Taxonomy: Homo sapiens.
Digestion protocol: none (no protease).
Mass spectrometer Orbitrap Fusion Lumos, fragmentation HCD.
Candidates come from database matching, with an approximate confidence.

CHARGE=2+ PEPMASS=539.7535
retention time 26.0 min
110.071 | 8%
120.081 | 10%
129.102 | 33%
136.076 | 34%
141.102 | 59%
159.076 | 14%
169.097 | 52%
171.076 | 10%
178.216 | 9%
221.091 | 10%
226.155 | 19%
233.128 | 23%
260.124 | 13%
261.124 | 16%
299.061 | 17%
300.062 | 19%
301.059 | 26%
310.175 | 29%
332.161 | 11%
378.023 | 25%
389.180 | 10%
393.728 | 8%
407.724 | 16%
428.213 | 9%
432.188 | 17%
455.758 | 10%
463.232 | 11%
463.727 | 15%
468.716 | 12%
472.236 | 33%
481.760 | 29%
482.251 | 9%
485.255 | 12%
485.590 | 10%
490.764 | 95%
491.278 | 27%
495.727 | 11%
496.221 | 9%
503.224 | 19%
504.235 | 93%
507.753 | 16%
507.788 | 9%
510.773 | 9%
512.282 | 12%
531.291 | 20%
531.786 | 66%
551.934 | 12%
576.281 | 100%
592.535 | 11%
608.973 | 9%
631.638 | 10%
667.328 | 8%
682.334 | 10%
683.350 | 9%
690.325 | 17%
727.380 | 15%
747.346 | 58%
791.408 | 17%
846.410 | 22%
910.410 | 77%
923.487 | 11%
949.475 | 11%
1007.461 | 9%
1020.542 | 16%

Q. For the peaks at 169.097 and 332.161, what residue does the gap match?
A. Spacing 163.064 -> tyrosine (Y), residue mass 163.063.

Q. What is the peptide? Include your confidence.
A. APYGNPKNM(+15.99)A
ID confidence: secure

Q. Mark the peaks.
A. imm Y 136.076; a2 141.102; b2 169.097; b3 332.161; b4 389.180; int. PYGN 432.188; y9-64(2+) 472.236; y9-17(2+) 495.727; b5 503.224; y9(2+) 504.235; p-64(2+) 507.753; y5-64 512.282; y5 576.281; y7-64 683.350; y6 690.325; y7 747.346; y8-64 846.410; y8 910.410; y9 1007.461

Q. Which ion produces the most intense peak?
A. The m/z 576.281 peak is y5, meaning the last 5 residues (PKNMA), charge 1+.

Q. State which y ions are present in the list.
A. y5, y6, y7, y8 and y9.

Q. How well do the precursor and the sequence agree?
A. The deviation from the calculated m/z of 539.7529 is +1.0 ppm.

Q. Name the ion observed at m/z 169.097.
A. Ion b2 is the peak at m/z 169.097: the first 2 residues (AP), charge 1+.